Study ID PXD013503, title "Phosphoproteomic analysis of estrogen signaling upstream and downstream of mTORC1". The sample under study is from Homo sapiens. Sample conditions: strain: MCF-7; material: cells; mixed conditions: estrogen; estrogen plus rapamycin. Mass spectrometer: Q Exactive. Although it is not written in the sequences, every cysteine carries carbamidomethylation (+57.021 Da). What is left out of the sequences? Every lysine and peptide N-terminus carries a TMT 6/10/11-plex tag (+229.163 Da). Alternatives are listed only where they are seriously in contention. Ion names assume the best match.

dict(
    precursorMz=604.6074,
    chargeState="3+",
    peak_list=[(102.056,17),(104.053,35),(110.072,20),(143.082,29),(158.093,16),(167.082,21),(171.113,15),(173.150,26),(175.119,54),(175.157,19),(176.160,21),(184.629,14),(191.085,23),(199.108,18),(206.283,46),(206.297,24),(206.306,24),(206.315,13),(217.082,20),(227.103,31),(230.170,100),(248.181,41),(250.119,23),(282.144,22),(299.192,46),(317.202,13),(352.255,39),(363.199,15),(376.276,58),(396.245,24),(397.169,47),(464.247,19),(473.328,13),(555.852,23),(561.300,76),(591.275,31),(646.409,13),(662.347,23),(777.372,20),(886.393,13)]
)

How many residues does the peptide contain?
The peptide is 14 residues long.

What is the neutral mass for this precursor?
Neutral mass: 1810.800 Da; formula: (m/z − 1.00728) × 3.

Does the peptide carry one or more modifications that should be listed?
Yes, it carries phosphorylation on S1.

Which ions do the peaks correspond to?
175.119 [y(1)]; 363.199 [y(3)]; 464.247 [y(4)]; 561.300 [y(5)]; 662.347 [y(6)]; 777.372 [y(7)]; 397.169 [b(1)]; 591.275 [b(3)]; 158.093 [y(1)-NH3]; 396.245 [b(2)-H3PO4]; 886.393 [b(6)-H2O]; 102.056 [Imm-E]; 104.053 [Imm-M]; 230.170 [intact tag]

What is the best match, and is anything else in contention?
#1 S[+79.9663]PPPESMDTPTSTR (95%)
#2 SPPPES[+79.9663]MDTPTSTR (5%)

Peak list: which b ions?
b1 and b3.

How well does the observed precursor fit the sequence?
m/z (calc) = 604.6077; error = -0.4 ppm.

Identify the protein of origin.
Proliferation marker protein Ki-67 (MKI67, P46013), residues 2105 to 2118.